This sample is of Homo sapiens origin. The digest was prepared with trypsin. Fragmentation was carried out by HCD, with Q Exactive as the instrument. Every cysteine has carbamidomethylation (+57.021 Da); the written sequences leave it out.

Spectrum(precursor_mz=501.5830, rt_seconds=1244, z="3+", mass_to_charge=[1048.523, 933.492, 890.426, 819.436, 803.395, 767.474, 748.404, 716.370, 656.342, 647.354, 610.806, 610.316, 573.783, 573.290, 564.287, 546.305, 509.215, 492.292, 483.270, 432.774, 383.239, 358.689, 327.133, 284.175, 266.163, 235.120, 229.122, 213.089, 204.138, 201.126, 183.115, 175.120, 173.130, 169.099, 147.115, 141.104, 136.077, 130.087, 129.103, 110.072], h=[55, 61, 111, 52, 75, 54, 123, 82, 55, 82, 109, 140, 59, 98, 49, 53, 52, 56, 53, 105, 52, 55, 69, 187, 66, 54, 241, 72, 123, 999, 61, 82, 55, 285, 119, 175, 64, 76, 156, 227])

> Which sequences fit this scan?
* DLEPDNATTYVHK (99%)

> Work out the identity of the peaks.
147.115  y(1)
284.175  y(2)
383.239  y(3)
546.305  y(4)
647.354  y(5)
748.404  y(6)
819.436  y(7)
933.492  y(8)
1048.523  y(9)
573.290  y(10)^2
229.122  b(2)
129.103  y(1)-H2O
130.087  y(1)-NH3
266.163  y(2)-H2O
564.287  y(10)-H2O^2
201.126  a(2)
213.089  internal-PD
327.133  internal-PDN
110.072  immonium H
136.077  immonium Y

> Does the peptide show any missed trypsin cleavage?
There are none.

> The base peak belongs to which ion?
m/z 201.126: a(2), the first 2 residues (DL), charge 1+, minus CO.

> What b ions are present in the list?
b2.